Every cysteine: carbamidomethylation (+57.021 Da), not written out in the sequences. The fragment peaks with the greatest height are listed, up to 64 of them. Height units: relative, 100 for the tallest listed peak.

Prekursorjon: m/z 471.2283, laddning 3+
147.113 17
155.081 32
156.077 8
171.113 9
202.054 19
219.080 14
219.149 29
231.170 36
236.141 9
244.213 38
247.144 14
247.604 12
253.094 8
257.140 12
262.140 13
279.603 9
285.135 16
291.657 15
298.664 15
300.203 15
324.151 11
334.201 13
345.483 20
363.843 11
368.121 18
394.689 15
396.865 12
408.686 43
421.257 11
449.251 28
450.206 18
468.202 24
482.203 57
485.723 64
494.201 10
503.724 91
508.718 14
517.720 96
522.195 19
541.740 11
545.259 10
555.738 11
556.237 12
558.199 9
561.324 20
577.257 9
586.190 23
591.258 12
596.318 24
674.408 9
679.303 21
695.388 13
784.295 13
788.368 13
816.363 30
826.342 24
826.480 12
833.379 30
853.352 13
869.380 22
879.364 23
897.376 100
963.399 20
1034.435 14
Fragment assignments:
- 897.376: b8
- 517.720: b9++
- 231.170: y2
- 155.081: b2-CH4SO
- 833.379: b8-CH4SO
- 449.251: int. HPTI
- 596.318: int. PTIHF
- 879.364: b8-H2O
- 586.190: b5
- 869.380: a8
- 522.195: b5-CH4SO
- 368.121: int. DDH
- 1034.435: b9
- 219.080: b2
- 508.718: b9-H2O++
- 695.388: int. PTIHFV
- 784.295: b7
- 826.480: y7
- 591.258: b10++
- 558.199: a5
Shortlist:
1. AM(+15.99)DDHPTIHFVL [almost certain, 99%]
PTMs: oxidation on M2
Chemical formula: C63H94N16O19S
Theoretical neutral mass: 1410.6602 Da
Error: +2.0 ppm
Intensity explained: 39%
Cleavages seen: 6 of 11
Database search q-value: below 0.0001
Organism: Entamoeba histolytica

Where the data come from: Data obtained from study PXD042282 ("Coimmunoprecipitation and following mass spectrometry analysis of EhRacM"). Biological source: Entamoeba histolytica HM-1:IMSS. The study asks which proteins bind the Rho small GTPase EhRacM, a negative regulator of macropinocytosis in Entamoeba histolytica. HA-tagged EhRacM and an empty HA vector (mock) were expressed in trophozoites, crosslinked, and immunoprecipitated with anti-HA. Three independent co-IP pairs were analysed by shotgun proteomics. Experimental condition: strain: HM-1:IMSS; material: trophozoites; genotype: empty vector (pEhEx-HA mock); treatment: DSP crosslinking; medium: BIS medium; extract: anti-HA co-immunoprecipitation eluate. Proteins were subjected to digestion with trypsin. Spectrometer: Orbitrap Fusion Lumos.